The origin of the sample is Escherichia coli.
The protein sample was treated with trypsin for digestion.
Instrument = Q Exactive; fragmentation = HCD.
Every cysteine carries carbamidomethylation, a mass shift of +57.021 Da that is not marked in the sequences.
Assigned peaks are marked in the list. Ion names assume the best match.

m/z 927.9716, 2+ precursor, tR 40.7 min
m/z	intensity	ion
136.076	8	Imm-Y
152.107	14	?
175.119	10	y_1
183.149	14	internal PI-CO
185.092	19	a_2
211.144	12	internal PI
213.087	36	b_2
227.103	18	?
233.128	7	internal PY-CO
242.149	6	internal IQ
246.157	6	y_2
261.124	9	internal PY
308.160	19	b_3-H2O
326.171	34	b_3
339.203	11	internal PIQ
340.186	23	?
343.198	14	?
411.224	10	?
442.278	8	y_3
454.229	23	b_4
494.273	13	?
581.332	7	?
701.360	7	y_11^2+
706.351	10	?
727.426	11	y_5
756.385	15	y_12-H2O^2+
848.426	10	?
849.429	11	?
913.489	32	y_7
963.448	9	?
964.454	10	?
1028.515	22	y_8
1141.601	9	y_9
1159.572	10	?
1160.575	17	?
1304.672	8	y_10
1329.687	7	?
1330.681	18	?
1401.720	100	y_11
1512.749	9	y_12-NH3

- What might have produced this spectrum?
  DPIQPYIDGEWVK(cr)AR, probability 0.99

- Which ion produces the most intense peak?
  Peak m/z 1401.720 -> y_11: the last 11 residues (PYIDGEWVKAR), charge 1+.

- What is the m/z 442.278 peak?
  The peak at m/z 442.278 is the ion y_3, which here means the last 3 residues (KAR), charge 1+.

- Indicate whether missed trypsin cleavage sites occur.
  No.

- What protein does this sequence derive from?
  Cytosol non-specific dipeptidase (pepD, P15288), residues 94 to 108.